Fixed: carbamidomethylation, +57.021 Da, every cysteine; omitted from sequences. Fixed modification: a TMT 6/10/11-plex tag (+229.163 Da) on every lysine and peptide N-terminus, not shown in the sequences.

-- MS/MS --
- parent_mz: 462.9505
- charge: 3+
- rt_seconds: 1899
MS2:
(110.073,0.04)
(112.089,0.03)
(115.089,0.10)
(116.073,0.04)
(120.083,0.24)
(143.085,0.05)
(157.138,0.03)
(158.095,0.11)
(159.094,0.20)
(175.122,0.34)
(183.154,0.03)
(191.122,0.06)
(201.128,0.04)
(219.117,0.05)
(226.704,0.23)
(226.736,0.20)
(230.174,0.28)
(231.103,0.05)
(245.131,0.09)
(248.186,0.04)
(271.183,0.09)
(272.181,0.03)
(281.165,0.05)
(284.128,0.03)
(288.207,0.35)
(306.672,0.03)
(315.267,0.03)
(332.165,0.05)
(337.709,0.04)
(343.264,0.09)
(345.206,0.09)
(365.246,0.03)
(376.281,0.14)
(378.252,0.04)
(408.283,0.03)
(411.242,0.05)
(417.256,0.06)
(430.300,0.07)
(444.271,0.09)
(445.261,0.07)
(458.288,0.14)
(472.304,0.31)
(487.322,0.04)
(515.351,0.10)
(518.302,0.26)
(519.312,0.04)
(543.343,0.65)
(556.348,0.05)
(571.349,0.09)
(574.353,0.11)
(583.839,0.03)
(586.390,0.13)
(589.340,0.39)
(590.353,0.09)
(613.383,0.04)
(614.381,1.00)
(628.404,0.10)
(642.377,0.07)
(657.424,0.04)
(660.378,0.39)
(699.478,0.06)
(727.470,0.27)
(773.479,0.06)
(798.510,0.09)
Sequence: LEAALAATEIR
Estimated confidence: 99%
Close rivals: n/a
Modifications: only the fixed ones
Error: +15.5 ppm
Matched intensity: 65%
Backbone bonds with an ion: 10 of 10
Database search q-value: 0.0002
Stretches of unproven order: none
Peaks accounted for:
b4	614.381
b3	543.343
y5	589.340
y6	660.378
y2	288.207
y1	175.122
b2	472.304
intact tag	230.174
b5	727.470
y4	518.302
a4	586.390
y1-NH3	158.095
int. AA-CO	115.089
a3	515.351
b1	343.264
y2-NH3	271.183
b6	798.510
y5 iso1	590.353
a5	699.478
y3	417.256
int. TE	231.103
int. AA	143.085
y4 iso1	519.312
a1	315.267
imm R-NH3	112.089

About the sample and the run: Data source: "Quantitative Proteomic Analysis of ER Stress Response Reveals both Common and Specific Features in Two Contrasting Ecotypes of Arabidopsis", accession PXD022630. Derived from Arabidopsis thaliana. Sample details: material: whole seedlings. Digestion was done with trypsin. Spectra were recorded on Q Exactive using HCD fragmentation.